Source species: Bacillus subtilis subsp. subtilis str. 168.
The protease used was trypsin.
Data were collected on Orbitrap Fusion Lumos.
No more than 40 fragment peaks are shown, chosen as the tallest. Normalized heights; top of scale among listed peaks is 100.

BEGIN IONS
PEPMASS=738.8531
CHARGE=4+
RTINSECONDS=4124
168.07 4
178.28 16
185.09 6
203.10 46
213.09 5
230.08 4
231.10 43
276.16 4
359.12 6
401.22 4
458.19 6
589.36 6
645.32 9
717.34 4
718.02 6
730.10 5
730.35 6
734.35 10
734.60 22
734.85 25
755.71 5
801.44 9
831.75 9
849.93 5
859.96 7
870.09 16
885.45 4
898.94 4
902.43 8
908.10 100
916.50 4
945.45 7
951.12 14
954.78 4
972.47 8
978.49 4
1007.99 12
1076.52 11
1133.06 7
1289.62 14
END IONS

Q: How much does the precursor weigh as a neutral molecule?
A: The calculation (m/z − 1.00728) × 4 returns 2951.383 Da.

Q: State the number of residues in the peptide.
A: 25 residues long.

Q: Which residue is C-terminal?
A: K, that is, lysine.

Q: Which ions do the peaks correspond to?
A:
203.10  a2
213.09  b2-H2O
230.08  int ND
231.10  b2
276.16  y2
359.12  int END
401.22  y7²⁺
458.19  int NDEV
589.36  y5
645.32  y11²⁺
718.02  y18³⁺
734.35  prec-H2O⁴⁺
734.60  prec-NH3⁴⁺
734.85  prec-NH3⁴⁺ M+1
755.71  y19³⁺
801.44  y7
831.75  y21³⁺
870.09  y22³⁺
898.94  y15²⁺
908.10  y23³⁺
951.12  y24³⁺
972.47  y16²⁺
1007.99  y17²⁺
1076.52  y18²⁺
1133.06  y19²⁺
1289.62  y11

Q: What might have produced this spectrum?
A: TENDEVIHAFIQEHPDFEPDLSLEK (0.99)

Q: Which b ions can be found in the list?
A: b2.